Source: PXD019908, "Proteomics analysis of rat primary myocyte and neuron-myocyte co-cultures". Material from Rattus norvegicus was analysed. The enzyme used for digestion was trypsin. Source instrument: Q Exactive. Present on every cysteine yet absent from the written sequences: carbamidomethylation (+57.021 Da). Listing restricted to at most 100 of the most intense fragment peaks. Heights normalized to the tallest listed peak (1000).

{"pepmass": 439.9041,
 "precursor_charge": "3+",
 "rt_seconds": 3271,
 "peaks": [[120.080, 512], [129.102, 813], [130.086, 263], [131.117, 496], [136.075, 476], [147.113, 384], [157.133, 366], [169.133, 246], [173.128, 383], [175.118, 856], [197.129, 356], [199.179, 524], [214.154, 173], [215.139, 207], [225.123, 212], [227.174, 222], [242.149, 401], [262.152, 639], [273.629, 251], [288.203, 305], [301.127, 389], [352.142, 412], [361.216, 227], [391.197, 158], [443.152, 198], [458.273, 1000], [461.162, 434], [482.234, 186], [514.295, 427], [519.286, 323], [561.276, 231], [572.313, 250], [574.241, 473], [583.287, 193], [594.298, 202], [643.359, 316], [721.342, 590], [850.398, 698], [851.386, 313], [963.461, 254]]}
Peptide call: LQLLESDKESR, 99%
PTMs: none
Elemental formula: C55H96N16O21
Theoretical neutral mass: 1316.6936 Da
Precursor error: -2.4 ppm
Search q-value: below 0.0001
Protein: Poly [ADP-ribose] polymerase 1 (Parp1, P27008)
Position in protein: 572-582
Species: Rattus norvegicus
Precursor neutral mass: 1316.690 Da
Order not shown by the fragments: L1-Q2, S6-D7
Ions assigned: y1 175.118; a2 214.154; b2-NH3 225.123; b2 242.149; y2 262.152; y3 391.197; y8++ 482.234; y4 519.286; y10-NH3++ 594.298; y6 721.342; y7 850.398; y8 963.461